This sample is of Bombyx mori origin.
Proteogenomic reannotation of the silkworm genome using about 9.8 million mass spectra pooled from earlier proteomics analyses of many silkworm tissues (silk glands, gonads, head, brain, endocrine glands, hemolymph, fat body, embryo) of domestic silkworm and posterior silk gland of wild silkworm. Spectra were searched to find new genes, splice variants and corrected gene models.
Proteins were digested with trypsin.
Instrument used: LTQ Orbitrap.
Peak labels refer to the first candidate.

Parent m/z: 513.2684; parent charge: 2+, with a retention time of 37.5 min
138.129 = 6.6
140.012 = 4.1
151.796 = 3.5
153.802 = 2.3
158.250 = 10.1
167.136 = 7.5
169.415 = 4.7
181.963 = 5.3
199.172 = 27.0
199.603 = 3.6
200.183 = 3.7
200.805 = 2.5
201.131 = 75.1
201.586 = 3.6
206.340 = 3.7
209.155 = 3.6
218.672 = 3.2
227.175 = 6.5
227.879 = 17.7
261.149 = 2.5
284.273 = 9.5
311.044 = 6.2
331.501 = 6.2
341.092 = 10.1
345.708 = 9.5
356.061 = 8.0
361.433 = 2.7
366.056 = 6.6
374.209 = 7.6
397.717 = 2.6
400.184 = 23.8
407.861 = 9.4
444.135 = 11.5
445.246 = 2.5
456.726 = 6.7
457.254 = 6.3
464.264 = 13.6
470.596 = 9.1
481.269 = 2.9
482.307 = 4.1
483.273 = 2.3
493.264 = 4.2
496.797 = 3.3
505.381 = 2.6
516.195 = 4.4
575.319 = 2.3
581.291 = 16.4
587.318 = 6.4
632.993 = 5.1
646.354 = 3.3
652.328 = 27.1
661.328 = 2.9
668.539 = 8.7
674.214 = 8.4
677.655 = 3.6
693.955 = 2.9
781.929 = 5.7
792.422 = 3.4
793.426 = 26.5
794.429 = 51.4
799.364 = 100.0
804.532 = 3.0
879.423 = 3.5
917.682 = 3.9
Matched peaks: y5 = 581.291, y6 = 652.328, y7 = 799.364, y7^2+ = 400.184, y8^2+ = 456.726, b2 = 227.175, b3 = 374.209, b4 = 445.246, b8 = 879.423, precursor-CH4SO^2+ = 481.269
Suggested sequence: LIM(+15.99)AGN(+0.98)YVK
Chance of being right: 90%
Elemental formula: C46H76N10O14S
Precursor error: -4.0 ppm
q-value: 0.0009
Residues the ladder does not order: G5-V8